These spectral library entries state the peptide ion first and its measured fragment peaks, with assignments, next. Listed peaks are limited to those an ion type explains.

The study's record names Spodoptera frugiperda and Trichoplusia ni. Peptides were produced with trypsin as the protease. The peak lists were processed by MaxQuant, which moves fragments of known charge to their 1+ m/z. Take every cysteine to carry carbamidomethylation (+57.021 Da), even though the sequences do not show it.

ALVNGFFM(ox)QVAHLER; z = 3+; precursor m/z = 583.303
1146.575: 14 y9
1082.574: 36 y9-CH4SO
999.506: 19 y8
935.504: 64 y8-CH4SO
852.469: 28 y7
835.444: 7 y7-NH3
625.342: 47 y5
554.304: 29 y4
417.245: 15 y3
319.140: 20 internal-NGF
304.161: 11 y2
271.140: 9 internal-VNG
214.118: 10 internal-VN
185.129: 58 b2
175.119: 23 y1
172.072: 13 internal-NG
157.134: 90 a2
120.081: 100 imm(F)
110.072: 9 imm(H)
Est. probability: 0.99

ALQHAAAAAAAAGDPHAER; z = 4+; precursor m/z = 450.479
923.428: 10 y9
852.396: 24 y8
805.431: 12 b9
781.357: 17 y7
734.393: 20 b8
663.357: 18 b7
609.310: 100 y5
592.324: 9 b6
591.303: 5 y5-H2O
521.286: 7 b5
512.258: 30 y4
375.199: 16 y3
315.130: 4 internal-AAGD
244.093: 6 internal-AGD
235.119: 9 internal-PH
214.119: 7 internal-AAA
175.119: 18 y1
157.134: 6 a2
143.082: 24 internal-AA
115.087: 22 internal-AA-CO
110.072: 34 imm(H)
Est. probability: 0.99